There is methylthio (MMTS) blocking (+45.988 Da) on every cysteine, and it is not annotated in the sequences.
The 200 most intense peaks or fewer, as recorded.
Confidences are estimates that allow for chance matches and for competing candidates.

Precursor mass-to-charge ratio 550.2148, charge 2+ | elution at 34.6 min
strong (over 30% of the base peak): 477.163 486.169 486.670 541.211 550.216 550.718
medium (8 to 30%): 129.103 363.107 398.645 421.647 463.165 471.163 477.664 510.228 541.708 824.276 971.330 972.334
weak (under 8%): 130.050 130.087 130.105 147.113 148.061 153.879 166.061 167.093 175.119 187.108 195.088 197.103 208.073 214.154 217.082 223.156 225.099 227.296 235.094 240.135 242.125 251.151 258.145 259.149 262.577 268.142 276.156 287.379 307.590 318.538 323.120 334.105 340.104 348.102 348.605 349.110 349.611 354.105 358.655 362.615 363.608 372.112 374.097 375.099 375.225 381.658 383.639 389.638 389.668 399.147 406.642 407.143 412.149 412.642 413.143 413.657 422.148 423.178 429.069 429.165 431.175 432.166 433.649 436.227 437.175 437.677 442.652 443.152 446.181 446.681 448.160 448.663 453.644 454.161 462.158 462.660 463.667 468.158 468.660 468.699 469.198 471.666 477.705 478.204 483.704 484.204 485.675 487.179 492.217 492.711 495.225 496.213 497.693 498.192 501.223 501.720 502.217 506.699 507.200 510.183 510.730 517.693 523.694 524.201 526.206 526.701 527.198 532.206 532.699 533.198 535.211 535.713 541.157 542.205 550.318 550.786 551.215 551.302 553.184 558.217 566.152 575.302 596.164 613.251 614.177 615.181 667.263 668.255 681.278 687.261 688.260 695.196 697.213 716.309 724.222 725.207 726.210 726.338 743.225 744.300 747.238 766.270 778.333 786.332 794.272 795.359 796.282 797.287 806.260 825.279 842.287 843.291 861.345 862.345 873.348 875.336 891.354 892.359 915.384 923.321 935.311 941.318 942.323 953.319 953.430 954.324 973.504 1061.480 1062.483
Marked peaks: y1 +K at 147.113; y2 +E at 276.156; y3 +V at 375.225; y5 +AE(ca) at 613.251; y6 +I at 726.338; y7 +C at 875.336; y8(2+) +H at 506.699; b2 +SH at 225.099; b3 +C at 374.097; b4 +I at 487.179; b5 +A at 558.217; b6 +E(ca) at 725.207; b6(2+) at 363.107; b7 +V at 824.276; b7(2+) at 412.642; b8 +E at 953.319; b8(2+) at 477.163; y1-H2O at 129.103; y1-NH3 at 130.087; y2-H2O at 258.145; y4-H2O at 524.201; y7-H2O(2+) at 429.165; y8-H2O(2+) at 497.693; b6-H2O(2+) at 354.105; b7-H2O at 806.260; b8-H2O at 935.311; b8-H2O(2+) at 468.158; a2 at 197.103; a6 at 697.213; a7 at 796.282; prec-H2O(2+) at 541.211; prec(2+) at 550.216; y1-H2O iso1 at 130.105; y2-H2O iso1 at 259.149; b6(2+) iso1 at 363.608; b3 iso1 at 375.099; b7(2+) iso1 at 413.143; b8-H2O(2+) iso1 at 468.660; b8(2+) iso1 at 477.664; y8-H2O(2+) iso1 at 498.192; y8(2+) iso1 at 507.200; prec-H2O(2+) iso1 at 541.708; prec(2+) iso1 at 550.718; prec(2+) iso2 at 551.215; b6 iso1 at 726.210; a7 iso1 at 797.287; b7 iso1 at 825.279; b8 iso1 at 954.324
Candidate: SHCIAEVEK, carrying a calcium ion in place of two protons (+37.947 Da) at an undetermined site, 90%
Protein: Albumin (ALB, P02769)

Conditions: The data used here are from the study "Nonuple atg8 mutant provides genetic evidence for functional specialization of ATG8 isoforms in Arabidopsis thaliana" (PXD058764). The biological material was derived from Arabidopsis thaliana. Experimental condition: strain: Col-0; material: seedlings, 7-day-old; extract: streptavidin pull-down of biotinylated proteins, on-bead trypsin digest. Proteins were digested with trypsin. Fragmentation by HCD; spectra measured on Orbitrap Exploris 480.